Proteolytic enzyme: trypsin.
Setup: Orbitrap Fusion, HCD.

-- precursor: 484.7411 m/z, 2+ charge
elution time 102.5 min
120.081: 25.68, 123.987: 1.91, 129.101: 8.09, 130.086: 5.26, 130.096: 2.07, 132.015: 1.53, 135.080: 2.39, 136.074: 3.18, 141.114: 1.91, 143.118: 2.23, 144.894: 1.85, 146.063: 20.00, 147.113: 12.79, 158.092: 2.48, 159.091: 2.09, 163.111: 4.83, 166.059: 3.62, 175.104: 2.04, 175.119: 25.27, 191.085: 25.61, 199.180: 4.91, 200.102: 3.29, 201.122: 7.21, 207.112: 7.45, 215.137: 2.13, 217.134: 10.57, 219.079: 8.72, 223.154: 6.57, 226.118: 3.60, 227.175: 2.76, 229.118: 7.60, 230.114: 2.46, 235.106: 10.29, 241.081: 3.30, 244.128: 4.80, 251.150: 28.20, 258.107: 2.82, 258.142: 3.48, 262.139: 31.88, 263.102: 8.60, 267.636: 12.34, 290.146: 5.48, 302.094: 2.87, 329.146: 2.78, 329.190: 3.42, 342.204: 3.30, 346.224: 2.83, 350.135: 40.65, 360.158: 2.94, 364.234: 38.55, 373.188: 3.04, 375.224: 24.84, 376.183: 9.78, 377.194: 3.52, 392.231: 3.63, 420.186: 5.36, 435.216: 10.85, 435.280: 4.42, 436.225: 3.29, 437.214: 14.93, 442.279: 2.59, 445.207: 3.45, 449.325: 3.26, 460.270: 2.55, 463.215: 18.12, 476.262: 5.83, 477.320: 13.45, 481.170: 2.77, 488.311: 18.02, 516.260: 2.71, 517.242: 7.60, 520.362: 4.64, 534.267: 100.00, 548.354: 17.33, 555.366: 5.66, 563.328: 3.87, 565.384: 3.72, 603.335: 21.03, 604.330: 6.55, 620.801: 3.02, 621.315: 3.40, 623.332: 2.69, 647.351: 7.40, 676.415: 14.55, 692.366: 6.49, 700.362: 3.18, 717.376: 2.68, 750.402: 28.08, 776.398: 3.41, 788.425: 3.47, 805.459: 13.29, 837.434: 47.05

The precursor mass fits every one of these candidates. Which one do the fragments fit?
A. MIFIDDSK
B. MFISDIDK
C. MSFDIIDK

C.

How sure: 99%
Fragment annotation: 120.081 imm(F); 129.101 y1-H2O; 130.086 y1-NH3; 147.113 y1; 191.085 a2; 219.079 b2; 244.128 y2-H2O; 262.139 y2; 342.204 DII internal; 350.135 SFD internal; 375.224 y3; 463.215 SFDI internal; 481.170 b4; 488.311 y4; 603.335 y5; 750.402 y6; 837.434 y7